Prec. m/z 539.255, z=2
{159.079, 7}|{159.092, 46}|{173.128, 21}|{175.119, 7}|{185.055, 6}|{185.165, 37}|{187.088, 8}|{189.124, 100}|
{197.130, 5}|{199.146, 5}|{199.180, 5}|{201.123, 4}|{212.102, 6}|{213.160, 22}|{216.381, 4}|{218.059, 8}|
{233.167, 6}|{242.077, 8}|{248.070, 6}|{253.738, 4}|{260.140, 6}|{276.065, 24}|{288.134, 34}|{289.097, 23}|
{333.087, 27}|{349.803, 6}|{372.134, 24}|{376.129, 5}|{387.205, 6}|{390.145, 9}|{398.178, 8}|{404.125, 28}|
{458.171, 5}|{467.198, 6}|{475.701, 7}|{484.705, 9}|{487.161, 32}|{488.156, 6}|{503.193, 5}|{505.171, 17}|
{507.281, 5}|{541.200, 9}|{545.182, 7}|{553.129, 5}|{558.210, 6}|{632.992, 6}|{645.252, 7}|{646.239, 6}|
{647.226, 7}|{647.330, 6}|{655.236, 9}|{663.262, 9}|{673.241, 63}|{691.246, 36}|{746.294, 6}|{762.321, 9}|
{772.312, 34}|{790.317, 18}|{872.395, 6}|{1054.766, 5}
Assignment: DC[Carbamidomethyl]GATWVVLG (prob. 99%)
Modified residues: carbamidomethylation on C2
Molecular formula: C47H72N12O15S
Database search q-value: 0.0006
Source protein: Triosephosphate isomerase (TPI1, F6TZS9)
Protein's organism: Equus caballus
Stretches of unproven order: D1-C2, L9-G10
Peak labels: 159.092 imm. W; 185.165 int(VL-CO); 189.124 y2; 213.160 int(VL); 218.059 int(C[Carbamidomethyl]G); 248.070 a2; 260.140 int(TW-CO); 276.065 b2; 288.134 int(TW); 289.097 int(C[Carbamidomethyl]GA); 333.087 b3; 376.129 a4; 387.205 int(TWV); 390.145 int(C[Carbamidomethyl]GAT); 404.125 b4; 487.161 b5-H2O; 505.171 b5; 673.241 b6-H2O; 691.246 b6; 762.321 a7; 772.312 b7-H2O; 790.317 b7

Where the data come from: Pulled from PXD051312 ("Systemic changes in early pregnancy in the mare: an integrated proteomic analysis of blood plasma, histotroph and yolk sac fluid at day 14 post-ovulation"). The sample material stems from Equus caballus. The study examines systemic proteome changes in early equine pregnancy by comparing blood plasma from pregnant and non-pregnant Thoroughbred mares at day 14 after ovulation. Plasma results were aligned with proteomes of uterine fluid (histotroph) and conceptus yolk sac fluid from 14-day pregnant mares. Proteolysis was carried out with trypsin. The fragmentation method was HCD.